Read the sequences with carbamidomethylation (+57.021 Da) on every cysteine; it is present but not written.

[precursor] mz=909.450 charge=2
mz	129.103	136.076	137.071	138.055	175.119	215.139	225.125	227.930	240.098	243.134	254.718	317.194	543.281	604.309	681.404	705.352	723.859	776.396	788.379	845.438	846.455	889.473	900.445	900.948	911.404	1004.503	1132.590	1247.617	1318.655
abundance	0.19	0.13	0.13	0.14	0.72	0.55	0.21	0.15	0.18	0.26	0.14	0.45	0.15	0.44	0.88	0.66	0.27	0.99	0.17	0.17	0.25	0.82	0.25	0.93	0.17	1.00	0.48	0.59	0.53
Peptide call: ELEQADKDLATGTEAAR
Reliability: 0.99
PTMs: none; Molecular formula: C74H124N22O31; Theoretical neutral mass: 1816.8803 Da; Intensity explained: 79%; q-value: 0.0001; Protein match: Uncharacterized protein (MXAN_4101, Q1D4Z4); Location: 39-55; Protein's organism: Myxococcus xanthus; Observed mass: 1816.885 Da
Peak assignments: 175.119 = y1, 215.139 = a2, 225.125 = b2-H2O, 243.134 = b2, 317.194 = y3, 604.309 = y6, 705.352 = y7, 723.859 = y14²⁺, 776.396 = y8, 788.379 = y15²⁺, 889.473 = y9, 900.445 = precursor-H2O²⁺, 900.948 = precursor-NH3²⁺, 911.404 = b8-H2O, 1004.503 = y10, 1132.590 = y11, 1247.617 = y12, 1318.655 = y13

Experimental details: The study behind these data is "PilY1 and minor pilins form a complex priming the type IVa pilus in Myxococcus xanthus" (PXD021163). Source organism: Myxococcus xanthus DK 1622. Conditions of this sample: strain: DK1622 derivative. Cleavage enzyme: trypsin. Spectra were acquired on Q Exactive.